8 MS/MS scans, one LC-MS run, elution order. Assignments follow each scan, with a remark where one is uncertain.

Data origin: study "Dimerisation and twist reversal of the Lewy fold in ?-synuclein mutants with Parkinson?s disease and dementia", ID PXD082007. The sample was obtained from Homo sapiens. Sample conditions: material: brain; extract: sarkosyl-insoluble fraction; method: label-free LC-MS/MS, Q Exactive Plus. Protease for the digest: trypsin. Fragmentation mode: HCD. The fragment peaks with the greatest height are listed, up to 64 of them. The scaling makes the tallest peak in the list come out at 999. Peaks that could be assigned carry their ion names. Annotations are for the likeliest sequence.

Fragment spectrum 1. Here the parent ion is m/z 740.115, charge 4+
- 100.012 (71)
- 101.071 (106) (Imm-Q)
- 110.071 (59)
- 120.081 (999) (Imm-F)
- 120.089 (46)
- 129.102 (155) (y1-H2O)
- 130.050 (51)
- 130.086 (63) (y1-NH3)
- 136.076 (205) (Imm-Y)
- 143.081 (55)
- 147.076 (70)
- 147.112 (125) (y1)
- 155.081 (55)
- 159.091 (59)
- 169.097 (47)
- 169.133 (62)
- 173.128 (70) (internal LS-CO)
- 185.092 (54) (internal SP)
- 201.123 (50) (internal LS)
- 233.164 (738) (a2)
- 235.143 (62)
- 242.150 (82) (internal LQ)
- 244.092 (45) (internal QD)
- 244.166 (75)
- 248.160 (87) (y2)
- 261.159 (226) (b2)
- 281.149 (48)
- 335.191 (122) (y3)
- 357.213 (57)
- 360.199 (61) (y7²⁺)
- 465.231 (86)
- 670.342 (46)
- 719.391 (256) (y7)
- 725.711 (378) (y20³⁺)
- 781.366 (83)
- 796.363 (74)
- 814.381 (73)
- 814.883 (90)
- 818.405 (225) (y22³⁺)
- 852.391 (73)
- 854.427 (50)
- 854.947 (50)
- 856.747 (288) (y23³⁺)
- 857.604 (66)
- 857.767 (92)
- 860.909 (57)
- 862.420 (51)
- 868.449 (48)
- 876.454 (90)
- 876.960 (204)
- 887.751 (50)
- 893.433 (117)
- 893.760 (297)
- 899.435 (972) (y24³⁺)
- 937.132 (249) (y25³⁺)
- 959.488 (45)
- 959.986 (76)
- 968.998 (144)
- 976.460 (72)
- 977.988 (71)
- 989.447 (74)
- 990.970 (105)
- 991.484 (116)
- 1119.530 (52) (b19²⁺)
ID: FLQDYDIRTGNTREALSPC[Carbamidomethyl]PSTVSTK with an M+1 precursor (80%); or FLQDYDIRTGN[Deamidated]TREALSPC[Carbamidomethyl]PSTVSTK (5%)
Organism: Homo sapiens

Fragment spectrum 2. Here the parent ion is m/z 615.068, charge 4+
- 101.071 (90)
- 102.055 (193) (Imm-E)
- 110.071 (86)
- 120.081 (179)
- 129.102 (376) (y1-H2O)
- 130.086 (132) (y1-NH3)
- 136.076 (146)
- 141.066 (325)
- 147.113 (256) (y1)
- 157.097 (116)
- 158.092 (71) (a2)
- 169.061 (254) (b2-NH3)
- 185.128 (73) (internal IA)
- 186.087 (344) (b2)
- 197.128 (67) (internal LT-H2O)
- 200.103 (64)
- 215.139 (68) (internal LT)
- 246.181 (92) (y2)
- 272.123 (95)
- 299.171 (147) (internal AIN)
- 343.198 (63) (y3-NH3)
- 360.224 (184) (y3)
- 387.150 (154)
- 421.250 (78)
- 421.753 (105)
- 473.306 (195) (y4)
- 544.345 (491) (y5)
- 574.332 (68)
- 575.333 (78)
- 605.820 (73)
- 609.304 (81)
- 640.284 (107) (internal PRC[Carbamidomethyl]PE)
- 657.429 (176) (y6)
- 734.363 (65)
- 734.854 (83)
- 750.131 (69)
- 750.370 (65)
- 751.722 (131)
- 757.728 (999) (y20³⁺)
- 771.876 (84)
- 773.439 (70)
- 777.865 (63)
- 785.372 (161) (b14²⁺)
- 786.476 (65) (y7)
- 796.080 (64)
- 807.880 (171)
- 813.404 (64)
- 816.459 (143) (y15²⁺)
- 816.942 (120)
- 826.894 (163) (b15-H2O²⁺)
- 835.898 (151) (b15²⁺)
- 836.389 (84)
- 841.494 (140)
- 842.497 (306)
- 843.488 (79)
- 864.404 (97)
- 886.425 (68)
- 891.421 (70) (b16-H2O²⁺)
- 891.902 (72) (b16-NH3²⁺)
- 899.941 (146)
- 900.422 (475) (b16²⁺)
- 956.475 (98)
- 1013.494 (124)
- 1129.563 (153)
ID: ANPRC[Carbamidomethyl]PESLTRDTATEIAINVK with an M+1 precursor (90%)
Organism: Homo sapiens | Residues the ladder does not order: A1-N2, P3-E7, S8-A14

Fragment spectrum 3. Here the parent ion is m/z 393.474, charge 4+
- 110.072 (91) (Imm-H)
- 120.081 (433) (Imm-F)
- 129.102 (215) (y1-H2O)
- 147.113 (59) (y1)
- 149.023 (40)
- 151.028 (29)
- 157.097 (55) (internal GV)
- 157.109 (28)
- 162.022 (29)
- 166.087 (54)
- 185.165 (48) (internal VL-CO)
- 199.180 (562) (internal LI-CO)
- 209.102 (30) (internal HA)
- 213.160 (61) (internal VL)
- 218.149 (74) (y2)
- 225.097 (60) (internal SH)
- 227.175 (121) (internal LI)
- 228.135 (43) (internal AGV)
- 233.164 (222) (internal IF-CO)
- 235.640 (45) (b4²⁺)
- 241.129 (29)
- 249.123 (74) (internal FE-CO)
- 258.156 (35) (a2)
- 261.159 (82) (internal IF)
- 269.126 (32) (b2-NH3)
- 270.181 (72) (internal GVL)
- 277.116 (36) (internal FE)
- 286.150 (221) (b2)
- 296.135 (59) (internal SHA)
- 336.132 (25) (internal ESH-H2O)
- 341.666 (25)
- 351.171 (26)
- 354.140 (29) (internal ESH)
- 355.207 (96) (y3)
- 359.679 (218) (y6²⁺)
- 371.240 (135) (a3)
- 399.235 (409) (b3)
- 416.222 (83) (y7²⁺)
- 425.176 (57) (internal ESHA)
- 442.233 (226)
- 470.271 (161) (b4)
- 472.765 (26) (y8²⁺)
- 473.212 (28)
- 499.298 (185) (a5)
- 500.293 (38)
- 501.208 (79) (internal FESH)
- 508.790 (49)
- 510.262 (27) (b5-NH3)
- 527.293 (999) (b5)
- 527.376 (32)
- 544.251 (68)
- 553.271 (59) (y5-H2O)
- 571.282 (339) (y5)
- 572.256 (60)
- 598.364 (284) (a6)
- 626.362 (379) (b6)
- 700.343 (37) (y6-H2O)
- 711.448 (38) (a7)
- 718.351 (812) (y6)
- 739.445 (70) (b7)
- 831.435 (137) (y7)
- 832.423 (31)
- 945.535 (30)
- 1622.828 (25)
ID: RELAGVLIFESHAK with an M+1 precursor (99%)
Organism: Homo sapiens | Residues the ladder does not order: R1-E2, E10-S11

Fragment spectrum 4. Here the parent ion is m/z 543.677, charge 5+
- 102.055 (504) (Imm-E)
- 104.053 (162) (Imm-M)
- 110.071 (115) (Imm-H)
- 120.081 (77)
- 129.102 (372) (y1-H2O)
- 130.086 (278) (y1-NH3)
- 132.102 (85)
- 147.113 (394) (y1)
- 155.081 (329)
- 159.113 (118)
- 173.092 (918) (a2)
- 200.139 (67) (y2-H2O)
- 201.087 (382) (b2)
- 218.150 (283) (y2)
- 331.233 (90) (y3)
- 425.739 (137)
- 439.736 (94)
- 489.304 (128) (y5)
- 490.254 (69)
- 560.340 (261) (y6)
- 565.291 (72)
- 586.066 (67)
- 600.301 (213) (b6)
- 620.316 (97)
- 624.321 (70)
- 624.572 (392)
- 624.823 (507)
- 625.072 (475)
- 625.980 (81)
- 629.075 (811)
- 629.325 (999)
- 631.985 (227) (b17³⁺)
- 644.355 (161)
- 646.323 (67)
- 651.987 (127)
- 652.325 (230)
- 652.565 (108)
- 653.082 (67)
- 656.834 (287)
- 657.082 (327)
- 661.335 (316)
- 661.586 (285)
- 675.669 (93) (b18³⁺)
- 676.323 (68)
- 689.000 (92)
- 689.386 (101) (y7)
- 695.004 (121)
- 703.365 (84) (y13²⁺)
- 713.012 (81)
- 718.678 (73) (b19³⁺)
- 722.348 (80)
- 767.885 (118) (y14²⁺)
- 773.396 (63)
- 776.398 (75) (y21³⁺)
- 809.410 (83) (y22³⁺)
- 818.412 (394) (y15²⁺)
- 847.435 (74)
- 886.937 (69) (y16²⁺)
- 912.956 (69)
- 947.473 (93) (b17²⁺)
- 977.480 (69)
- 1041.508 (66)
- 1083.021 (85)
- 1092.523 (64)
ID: AESVGRIMPHTEARIMNMEAGTLAK with an M+1 precursor (99%)
Organism: Homo sapiens | Residues the ladder does not order: A1-E2, G5-R6, I7-P9, A13-N17, G21-T22

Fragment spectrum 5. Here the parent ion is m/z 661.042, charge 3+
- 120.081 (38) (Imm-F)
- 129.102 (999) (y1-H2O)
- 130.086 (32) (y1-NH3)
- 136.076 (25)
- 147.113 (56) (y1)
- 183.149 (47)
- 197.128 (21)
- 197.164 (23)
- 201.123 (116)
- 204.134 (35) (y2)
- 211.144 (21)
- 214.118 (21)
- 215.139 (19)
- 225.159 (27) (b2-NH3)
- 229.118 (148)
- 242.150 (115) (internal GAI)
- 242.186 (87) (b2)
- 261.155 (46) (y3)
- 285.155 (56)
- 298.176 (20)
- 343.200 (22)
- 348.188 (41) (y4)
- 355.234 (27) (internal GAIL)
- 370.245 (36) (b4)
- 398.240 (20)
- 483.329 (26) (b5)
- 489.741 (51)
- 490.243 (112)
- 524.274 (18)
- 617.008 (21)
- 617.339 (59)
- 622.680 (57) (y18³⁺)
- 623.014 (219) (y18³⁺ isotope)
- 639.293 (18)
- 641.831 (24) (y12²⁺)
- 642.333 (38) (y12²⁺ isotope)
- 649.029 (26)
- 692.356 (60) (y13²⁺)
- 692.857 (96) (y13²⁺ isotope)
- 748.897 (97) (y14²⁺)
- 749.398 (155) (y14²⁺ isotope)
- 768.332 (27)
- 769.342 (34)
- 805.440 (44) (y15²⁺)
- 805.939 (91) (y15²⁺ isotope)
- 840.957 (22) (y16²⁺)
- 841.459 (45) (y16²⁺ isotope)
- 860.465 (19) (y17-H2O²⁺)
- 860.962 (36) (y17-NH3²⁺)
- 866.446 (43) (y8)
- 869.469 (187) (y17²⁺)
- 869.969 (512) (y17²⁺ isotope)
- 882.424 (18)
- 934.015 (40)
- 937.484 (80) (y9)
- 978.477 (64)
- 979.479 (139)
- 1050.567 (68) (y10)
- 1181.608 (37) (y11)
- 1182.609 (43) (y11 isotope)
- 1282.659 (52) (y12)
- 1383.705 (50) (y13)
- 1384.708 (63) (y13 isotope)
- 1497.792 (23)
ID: LKGAILTTMLATRNFSGGK with an M+2 precursor (99%)
Organism: Homo sapiens | Residues the ladder does not order: T12-F15

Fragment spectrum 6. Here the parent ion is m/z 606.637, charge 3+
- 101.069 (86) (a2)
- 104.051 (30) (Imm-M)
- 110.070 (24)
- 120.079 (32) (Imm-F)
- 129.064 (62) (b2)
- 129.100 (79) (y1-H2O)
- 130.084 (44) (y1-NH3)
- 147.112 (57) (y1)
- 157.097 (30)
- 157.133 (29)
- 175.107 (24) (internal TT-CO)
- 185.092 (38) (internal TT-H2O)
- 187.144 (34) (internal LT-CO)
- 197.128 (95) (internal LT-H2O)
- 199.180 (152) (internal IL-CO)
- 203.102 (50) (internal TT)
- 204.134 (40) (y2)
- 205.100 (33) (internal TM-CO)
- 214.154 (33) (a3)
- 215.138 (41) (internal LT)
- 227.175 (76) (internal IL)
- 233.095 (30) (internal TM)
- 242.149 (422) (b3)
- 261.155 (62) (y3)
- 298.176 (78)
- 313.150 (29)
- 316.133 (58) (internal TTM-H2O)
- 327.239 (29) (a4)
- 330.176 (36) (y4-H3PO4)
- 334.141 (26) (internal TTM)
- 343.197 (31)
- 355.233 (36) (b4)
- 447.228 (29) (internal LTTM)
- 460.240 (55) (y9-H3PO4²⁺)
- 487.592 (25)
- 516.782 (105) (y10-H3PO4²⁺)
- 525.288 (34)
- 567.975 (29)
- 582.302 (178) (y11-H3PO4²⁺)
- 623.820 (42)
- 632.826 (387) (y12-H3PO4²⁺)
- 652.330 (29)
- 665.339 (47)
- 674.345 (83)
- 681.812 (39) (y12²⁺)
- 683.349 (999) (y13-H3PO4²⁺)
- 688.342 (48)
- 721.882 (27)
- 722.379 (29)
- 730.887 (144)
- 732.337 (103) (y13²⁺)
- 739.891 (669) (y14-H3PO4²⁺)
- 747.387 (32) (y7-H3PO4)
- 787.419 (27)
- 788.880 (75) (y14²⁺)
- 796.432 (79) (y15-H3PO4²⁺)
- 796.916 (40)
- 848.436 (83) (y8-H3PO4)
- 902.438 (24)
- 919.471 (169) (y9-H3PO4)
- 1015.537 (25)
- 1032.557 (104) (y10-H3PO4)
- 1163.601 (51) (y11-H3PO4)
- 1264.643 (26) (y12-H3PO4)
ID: GAILTTMLATRNFS[Phospho]GGK (90%); or GAILTTMLAT[Phospho]RNFSGGK (5%)
Organism: Homo sapiens | Residues the ladder does not order: G1-A2, T6-S14

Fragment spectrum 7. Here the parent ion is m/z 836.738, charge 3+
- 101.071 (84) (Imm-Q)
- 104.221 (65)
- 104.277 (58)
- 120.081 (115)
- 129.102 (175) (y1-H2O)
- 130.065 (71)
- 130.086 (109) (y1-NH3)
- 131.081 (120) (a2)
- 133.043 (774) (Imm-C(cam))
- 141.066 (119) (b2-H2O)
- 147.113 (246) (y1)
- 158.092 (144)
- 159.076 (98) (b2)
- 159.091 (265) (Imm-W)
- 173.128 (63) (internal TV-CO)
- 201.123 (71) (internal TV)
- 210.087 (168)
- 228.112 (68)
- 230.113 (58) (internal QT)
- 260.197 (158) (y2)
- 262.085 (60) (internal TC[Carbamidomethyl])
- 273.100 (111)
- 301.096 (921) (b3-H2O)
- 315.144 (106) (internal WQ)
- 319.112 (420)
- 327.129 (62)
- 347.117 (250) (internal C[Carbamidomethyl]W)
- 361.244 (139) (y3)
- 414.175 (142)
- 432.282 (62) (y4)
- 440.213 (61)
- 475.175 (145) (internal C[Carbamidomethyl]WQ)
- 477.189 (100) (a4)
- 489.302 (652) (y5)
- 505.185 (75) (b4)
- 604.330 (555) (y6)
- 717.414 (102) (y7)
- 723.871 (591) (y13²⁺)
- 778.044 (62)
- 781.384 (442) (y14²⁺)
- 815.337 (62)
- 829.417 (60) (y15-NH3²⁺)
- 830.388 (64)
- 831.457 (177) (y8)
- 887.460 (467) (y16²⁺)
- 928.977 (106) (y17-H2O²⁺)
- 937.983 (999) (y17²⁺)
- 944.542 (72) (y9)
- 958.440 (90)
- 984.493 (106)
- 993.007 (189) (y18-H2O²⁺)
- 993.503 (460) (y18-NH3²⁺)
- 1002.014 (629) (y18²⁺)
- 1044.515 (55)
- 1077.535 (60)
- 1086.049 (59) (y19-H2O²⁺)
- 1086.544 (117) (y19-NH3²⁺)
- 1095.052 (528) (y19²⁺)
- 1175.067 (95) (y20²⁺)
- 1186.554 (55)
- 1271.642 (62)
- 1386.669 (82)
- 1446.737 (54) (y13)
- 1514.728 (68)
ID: GTC[Carbamidomethyl]WQTVIDGRC[Carbamidomethyl]EININ[Deamidated]GATLK with an M+1 precursor (90%)
Organism: Homo sapiens | Residues the ladder does not order: G1-T2, V7-I8, G10-E13

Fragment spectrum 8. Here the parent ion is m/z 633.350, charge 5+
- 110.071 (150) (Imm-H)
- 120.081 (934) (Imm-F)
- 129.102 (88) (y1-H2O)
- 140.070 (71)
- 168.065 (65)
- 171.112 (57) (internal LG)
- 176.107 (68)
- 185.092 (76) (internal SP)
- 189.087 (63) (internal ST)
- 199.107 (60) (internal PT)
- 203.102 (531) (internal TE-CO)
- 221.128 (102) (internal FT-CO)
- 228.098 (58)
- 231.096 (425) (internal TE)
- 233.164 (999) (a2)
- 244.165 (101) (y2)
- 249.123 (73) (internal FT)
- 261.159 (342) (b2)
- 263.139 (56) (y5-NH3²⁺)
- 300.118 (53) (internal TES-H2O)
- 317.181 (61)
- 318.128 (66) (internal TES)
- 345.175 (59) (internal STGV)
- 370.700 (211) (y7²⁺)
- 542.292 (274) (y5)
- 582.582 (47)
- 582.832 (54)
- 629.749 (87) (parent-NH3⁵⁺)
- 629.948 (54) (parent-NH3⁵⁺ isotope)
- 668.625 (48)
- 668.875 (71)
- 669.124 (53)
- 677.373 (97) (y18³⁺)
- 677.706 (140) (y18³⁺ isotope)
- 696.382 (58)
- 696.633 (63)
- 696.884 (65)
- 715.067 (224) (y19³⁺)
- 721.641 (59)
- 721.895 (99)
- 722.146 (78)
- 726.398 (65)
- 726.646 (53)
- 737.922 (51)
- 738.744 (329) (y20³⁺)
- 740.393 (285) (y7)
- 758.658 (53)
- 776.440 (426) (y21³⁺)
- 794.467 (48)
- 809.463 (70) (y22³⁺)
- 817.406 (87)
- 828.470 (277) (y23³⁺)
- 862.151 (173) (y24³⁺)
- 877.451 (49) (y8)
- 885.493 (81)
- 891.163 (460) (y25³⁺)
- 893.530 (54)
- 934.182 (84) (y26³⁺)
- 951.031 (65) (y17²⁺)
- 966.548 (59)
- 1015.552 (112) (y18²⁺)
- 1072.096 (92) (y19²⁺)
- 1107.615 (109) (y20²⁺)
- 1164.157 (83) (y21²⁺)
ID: LFTESTGVLALEDKELGRVILHPTPNSPK with an M+1 precursor (99%)
Organism: Homo sapiens | Residues the ladder does not order: L1-F2, D13-L21, P23-T24, P25-S27, P28-K29